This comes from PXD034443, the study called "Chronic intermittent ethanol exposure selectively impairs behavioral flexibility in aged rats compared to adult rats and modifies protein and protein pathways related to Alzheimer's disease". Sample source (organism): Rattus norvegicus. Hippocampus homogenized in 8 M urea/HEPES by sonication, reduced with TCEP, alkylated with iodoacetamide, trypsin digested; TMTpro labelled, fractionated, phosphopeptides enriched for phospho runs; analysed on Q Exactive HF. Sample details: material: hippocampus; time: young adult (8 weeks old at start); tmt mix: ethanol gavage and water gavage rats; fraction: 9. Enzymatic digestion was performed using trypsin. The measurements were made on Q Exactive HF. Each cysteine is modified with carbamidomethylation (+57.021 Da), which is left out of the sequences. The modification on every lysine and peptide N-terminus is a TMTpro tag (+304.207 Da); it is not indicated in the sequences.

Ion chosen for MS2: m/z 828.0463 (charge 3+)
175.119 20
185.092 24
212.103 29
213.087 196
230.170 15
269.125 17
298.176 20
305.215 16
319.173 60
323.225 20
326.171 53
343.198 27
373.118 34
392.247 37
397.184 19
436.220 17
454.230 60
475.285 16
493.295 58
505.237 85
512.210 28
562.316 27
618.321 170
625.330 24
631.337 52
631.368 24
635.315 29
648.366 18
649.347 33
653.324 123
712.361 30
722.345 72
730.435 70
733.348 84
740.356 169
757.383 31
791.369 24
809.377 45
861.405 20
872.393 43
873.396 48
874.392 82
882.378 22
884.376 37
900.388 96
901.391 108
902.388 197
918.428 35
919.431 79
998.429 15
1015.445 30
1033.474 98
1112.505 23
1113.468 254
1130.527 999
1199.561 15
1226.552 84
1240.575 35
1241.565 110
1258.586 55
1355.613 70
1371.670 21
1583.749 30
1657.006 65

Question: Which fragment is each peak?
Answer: 175.119 (y1 +R), 319.173 (y3 +SG), 505.237 (y5 +GE), 618.321 (y6 +L), 733.348 (y7 +D), 861.405 (y8 +Q), 918.428 (y9 +G), 392.247 (b1 +S), 493.295 (b2 +T), 653.324 (b3 +C), 740.356 (b4 +S), 900.388 (b5 +C), 1015.445 (y10-17), 1112.505 (y11-17), 475.285 (b2-18), 635.315 (b3-18), 722.345 (b4-18), 882.378 (b5-18), 625.330 (a3), 712.361 (a4), 872.393 (a5), 1241.565 (prec(2+)), 269.125 (int PNG), 326.171 (int PDL), 373.118 (int CPD), 397.184 (int QPNG), 454.230 (int PDLQ), 512.210 (int PNGQD), 305.215 (cleaved tag), 873.396 (a5 13C), 901.391 (b5 13C)

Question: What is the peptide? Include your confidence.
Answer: {"STCSCPDLQPNGQDLGESGR": "99%"}